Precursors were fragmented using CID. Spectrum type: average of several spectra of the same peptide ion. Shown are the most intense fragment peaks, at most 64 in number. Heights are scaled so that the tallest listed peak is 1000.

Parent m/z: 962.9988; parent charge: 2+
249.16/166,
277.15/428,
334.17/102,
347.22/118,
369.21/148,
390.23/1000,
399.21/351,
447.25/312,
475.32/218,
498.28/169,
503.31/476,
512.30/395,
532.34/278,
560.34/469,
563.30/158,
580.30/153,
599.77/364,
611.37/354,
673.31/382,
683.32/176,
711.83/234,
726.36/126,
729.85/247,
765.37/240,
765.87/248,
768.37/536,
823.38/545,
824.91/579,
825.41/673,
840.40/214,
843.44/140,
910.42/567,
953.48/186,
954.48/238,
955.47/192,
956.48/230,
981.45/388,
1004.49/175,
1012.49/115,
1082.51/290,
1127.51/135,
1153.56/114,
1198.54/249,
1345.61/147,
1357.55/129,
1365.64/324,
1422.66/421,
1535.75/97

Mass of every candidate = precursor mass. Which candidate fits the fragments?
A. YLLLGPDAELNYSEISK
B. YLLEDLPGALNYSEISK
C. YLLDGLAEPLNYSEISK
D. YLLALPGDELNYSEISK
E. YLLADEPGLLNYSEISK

Candidate A: YLLLGPDAELNYSEISK. Matching the b and y ions to the spectrum gives 19 for A, 10 for B, 10 for C, 12 for D and 10 for E.

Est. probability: 99%
What each peak is: 390.23 b(3) | 825.41 y(15)(2+) iso1 | 824.91 y(15)(2+) | 823.38 y(7)-NH3 | 768.37 y(14)(2+) | 503.31 b(4) | 560.34 b(5) | 277.15 b(2) | 1422.66 y(13) | 1365.64 y(12) | 1082.51 y(9) | 532.34 a(5) | 954.48 p-NH3(2+) | 711.83 y(13)(2+) | 475.32 a(4) | 840.40 y(7) | 953.48 y(8) | 683.32 y(12)(2+) | 249.16 a(2) | 563.30 y(5) | 843.44 b(8) | 726.36 y(6) | 347.22 y(3) | 1153.56 y(10) | 1535.75 y(14)